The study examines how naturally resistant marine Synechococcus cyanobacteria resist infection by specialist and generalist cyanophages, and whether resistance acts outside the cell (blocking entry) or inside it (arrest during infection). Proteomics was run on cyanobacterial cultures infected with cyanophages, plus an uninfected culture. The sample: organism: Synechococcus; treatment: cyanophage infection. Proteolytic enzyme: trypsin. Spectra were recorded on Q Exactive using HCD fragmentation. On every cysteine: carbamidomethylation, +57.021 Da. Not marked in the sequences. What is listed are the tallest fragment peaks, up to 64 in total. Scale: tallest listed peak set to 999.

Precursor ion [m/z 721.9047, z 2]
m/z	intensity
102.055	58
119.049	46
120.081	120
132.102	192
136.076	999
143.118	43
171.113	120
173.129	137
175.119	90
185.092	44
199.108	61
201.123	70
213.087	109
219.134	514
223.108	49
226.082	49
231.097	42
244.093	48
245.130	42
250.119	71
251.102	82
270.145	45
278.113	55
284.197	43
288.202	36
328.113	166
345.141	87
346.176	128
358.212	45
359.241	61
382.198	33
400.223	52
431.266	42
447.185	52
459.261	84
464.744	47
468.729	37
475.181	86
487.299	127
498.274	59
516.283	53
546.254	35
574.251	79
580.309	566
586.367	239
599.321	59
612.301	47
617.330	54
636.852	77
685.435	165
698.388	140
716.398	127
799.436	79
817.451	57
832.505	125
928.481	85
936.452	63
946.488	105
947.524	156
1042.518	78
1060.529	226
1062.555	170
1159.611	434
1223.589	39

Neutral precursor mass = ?
Applying (m/z − 1.00728) × 2 yields 1441.795 Da.

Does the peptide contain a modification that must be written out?
No, nothing to report.

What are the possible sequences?
LGLPDDFVVQAIR
Reliability: high, 99%

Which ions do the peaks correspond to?
F immonium = 120.08 | a2 = 143.12 | b2 = 171.11 | y1 = 175.12 | b3 = 284.20 | y2 = 288.20 | internal PDD = 328.11 | y3 = 359.24 | internal PDDF = 475.18 | y4 = 487.30 | internal PDDFV = 574.25 | y10++ = 580.31 | y5 = 586.37 | y11++ = 636.85 | y6 = 685.44 | y7 = 832.51 | y8 = 947.52 | y9 = 1062.56 | y10 = 1159.61

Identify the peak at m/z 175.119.
m/z 175.119, ion y1, the last residue (R), charge 1+.

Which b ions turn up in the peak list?
b2 and b3.